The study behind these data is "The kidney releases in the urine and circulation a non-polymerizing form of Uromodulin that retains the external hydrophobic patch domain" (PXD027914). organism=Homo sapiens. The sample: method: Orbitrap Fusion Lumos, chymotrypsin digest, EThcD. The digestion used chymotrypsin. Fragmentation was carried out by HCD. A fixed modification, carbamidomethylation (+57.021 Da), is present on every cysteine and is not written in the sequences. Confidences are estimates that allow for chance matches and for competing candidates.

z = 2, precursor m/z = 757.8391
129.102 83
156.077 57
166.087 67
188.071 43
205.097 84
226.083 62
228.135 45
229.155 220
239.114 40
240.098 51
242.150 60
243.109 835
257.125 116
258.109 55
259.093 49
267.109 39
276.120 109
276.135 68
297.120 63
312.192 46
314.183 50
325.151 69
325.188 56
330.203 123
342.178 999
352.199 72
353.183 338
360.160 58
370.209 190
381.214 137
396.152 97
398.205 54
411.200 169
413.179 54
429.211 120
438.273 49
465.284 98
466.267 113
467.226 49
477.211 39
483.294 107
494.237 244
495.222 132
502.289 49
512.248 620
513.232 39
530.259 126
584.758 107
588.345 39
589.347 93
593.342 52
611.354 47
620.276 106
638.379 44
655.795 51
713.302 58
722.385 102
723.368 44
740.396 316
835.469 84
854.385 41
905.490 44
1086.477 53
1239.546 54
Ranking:
#1 HEGKAEMADQAAAW (prob. 90%)
Formula: C64H95N19O22S
Monoisotopic mass: 1513.6620 Da
Error: +1.1 ppm
Backbone bonds with an ion: 5 of 13
Species: Homo sapiens
Precursor neutral mass: 1513.664 Da
Assignments: 205.10 -> y1; 276.14 -> y2; 267.11 -> b2; 854.39 -> b8; 584.76 -> b11^2; 1239.55 -> b12; 620.28 -> b12^2; 655.80 -> b13^2; 239.11 -> a2